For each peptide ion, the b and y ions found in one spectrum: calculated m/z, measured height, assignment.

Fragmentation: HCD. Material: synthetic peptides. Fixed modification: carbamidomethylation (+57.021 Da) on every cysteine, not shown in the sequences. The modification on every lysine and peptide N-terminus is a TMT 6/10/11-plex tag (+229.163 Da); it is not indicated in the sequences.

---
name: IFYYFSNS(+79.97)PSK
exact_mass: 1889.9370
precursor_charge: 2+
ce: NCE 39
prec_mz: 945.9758
Mz: [343.254, 376.276, 463.308, 490.323, 560.361, 653.386, 816.449, 963.518, 1050.550, 1164.593]
RelativeIntensity: [70, 42, 7, 57, 100, 43, 32, 14, 7, 5]
assignment: ["b1", "y1", "y2", "b2", "y3", "b3", "b4", "b5", "b6", "b7"]

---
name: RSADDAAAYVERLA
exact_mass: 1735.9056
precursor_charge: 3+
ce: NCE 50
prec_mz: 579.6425
Mz: [193.639, 203.139, 237.155, 272.674, 330.187, 359.240, 386.271, 387.701, 423.219, 458.738, 488.283, 494.256, 544.340, 587.351, 659.367, 750.414, 774.394, 821.452, 845.431, 892.489, 916.469, 987.506]
RelativeIntensity: [9, 7, 7, 5, 52, 16, 4, 100, 15, 27, 14, 17, 4, 17, 11, 11, 28, 11, 5, 6, 4, 11]
assignment: ["b1^2+", "y2", "b2^2+", "b3^2+", "b4^2+", "y3", "b1", "b5^2+", "b6^2+", "b7^2+", "y4", "b8^2+", "b3", "y5", "b4", "y6", "b5", "y7", "b6", "y8", "b7", "b8"]

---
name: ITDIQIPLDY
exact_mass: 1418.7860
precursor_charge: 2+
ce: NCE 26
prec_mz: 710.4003
Mz: [182.081, 297.108, 410.192, 507.245, 559.329, 620.329, 672.413, 800.472, 913.556, 1123.692, 1238.719]
RelativeIntensity: [2, 6, 2, 52, 5, 3, 6, 46, 100, 3, 2]
assignment: ["y1", "y2", "y3", "y4", "b3", "y5", "b4", "b5", "b6", "b8", "b9"]

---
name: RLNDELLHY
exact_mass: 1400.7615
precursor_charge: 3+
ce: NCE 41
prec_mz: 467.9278
Mz: [182.081, 193.639, 307.203, 319.140, 364.716, 386.271, 429.238, 485.780, 542.322, 613.398, 728.425, 857.468, 970.552]
RelativeIntensity: [4, 2, 3, 10, 96, 3, 100, 20, 2, 2, 17, 20, 6]
assignment: ["y1", "b1^2+", "b3^2+", "y2", "b4^2+", "b1", "b5^2+", "b6^2+", "b7^2+", "b3", "b4", "b5", "b6"]

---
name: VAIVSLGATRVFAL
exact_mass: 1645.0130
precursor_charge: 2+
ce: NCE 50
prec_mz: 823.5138
Mz: [132.102, 203.139, 329.239, 400.276, 513.360, 605.377, 612.428, 699.460, 812.544, 834.483, 869.566, 940.603, 1133.668]
RelativeIntensity: [5, 5, 96, 100, 51, 4, 31, 28, 3, 4, 10, 4, 4]
assignment: ["y1", "y2", "b1", "b2", "b3", "y5", "b4", "b5", "b6", "y8", "b7", "b8", "y11"]

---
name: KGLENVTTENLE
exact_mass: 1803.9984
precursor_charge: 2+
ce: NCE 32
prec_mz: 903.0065
Mz: [148.060, 261.145, 375.187, 550.347, 587.428, 600.871, 651.395, 715.916, 757.534, 772.938, 829.480, 886.576, 1000.619, 1099.688, 1200.735, 1301.783, 1430.826]
RelativeIntensity: [3, 8, 3, 45, 9, 52, 32, 75, 5, 100, 20, 8, 18, 12, 8, 3, 2]
assignment: ["y1", "y2", "y3", "b6^2+", "b1", "b7^2+", "b8^2+", "b9^2+", "b3", "b10^2+", "b11^2+", "b4", "b5", "b6", "b7", "b8", "b9"]

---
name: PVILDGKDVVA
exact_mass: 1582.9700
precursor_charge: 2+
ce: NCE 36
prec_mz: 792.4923
Mz: [426.291, 539.375, 591.387, 629.384, 648.900, 652.460, 698.434, 747.968, 767.486, 817.498, 824.508, 932.525, 1045.609, 1158.693]
RelativeIntensity: [30, 26, 5, 9, 100, 13, 35, 41, 57, 66, 6, 19, 31, 21]
assignment: ["b2", "b3", "b7^2+", "y10^2+", "b8^2+", "b4", "b9^2+", "b10^2+", "b5", "y6", "b6", "y7", "y8", "y9"]

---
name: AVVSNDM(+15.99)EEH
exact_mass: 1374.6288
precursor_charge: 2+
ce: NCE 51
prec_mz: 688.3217
Mz: [156.077, 285.119, 301.207, 400.276, 414.162, 499.344, 586.376, 700.419, 815.446]
RelativeIntensity: [100, 4, 80, 83, 2, 38, 14, 6, 19]
assignment: ["y1", "y2", "b1", "b2", "y3", "b3", "b4", "b5", "b6"]

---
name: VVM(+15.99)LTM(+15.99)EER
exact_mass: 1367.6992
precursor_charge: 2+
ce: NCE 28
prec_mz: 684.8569
Mz: [175.119, 304.162, 329.239, 428.307, 433.204, 575.342, 580.240, 681.287, 688.427, 789.474, 794.371, 936.510, 941.407, 1040.475, 1065.552, 1194.595]
RelativeIntensity: [60, 100, 60, 28, 3, 8, 5, 4, 12, 11, 3, 4, 4, 12, 13, 8]
assignment: ["y1", "y2", "b1", "b2", "y3", "b3", "y4", "y5", "b4", "b5", "y6", "b6", "y7", "y8", "b7", "b8"]